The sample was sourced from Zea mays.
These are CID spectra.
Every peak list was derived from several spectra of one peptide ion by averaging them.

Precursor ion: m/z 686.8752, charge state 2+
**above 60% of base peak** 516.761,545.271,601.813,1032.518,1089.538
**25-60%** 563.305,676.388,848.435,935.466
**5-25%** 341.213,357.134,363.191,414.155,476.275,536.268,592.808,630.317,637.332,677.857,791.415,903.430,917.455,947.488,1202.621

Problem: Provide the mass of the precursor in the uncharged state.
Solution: The calculation (m/z − 1.00728) × 2 returns 1371.736 Da.

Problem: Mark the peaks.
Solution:
363.191: y3 +TSR
476.275: y4 +L
563.305: y5 +S
676.388: y6 +L
791.415: y7 +D
848.435: y8 +G
935.466: y9 +S
1032.518: y10 +P
516.761: y10^2
1089.538: y11 +G
545.271: y11^2
1202.621: y12 +L
601.813: y12^2
637.332: y13^2 +A
341.213: b4
917.455: y9-H2O
536.268: y11-H2O^2
592.808: y12-H2O^2
677.857: prec-H2O^2
357.134: int PSGD

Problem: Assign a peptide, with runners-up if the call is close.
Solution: {"VALGPSGDLSLTSR": 0.99}

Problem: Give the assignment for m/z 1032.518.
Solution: The ion y10 gives the peak at m/z 1032.518; it corresponds to the last 10 residues (PSGDLSLTSR), charge 1+.

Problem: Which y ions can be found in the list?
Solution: y3, y4, y5, y6, y7, y8, y9, y10, y11, y12 and y13.

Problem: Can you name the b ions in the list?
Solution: b4.